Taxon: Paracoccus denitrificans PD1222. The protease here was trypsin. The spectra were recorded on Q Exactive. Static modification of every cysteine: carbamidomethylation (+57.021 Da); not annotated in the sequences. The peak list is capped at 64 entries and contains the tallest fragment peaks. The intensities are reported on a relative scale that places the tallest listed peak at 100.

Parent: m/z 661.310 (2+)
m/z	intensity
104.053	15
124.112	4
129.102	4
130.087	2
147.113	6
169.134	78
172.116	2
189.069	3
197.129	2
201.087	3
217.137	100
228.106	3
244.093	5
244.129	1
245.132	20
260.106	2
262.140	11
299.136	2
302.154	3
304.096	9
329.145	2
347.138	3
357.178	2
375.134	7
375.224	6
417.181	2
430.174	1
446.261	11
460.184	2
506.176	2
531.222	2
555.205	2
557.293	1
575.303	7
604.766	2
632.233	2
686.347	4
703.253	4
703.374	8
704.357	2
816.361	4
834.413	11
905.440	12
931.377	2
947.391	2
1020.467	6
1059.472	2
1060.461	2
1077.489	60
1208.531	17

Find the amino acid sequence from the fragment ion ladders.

In neutral form, the 2+ precursor at m/z 661.310 has a mass of 1320.605 Da.

y series, read from the C-terminus, starting from water plus a proton (19.018):
y1 147.113: +128.095 = K
y2 262.140: +115.027 = D
y3 375.224: +113.084 = L/I
y4 446.261: +71.037 = A
y5 575.303: +129.042 = E
y 905.440: +330.137 = a stretch of undetermined residues
y 1020.467: +115.027 = D
y 1077.489: +57.022 = G
y 1208.531: +131.042 = M
MH+ minus the last y ion: 113.08 = L/I

b ladder (N-terminus first), start = proton (1.007):
b2 245.132: +244.125 = a gap that may be F + P, or L/I + M (this step gives no order)
b3 302.154: +57.022 = G
b4 417.181: +115.027 = D
b 947.391: +530.210 = a stretch of undetermined residues
The gap from the last b ion to the whole peptide (MH+, less water) is 356.21, which corresponds to a stretch of undetermined residues

Result: LMGD<330.137>EALDK, incomplete where a mass is shown. Any L could be I.

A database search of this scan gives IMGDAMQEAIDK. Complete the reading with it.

The gap of 330.137 is AMQ, calculated 330.136.
Calculated mass 1320.605 Da; observed 1320.605 Da.

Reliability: very high
Fragment assignments: 147.113 [y1], 262.140 [y2], 375.224 [y3], 446.261 [y4], 575.303 [y5], 905.440 [y8], 1020.467 [y9], 1077.489 [y10], 1208.531 [y11], 604.766 [y11^2], 245.132 [b2], 302.154 [b3], 417.181 [b4], 947.391 [b9], 129.102 [y1-18], 130.087 [y1-17], 244.129 [y2-18], 557.293 [y5-18], 1059.472 [y10-18], 217.137 [a2], 189.069 [internal MG], 201.087 [internal EA], 244.093 [internal GDA], 260.106 [internal MQ], 304.096 [internal MGD], 329.145 [internal QEA], 375.134 [internal MGDA], 460.184 [internal AMQE], 104.053 [M immonium]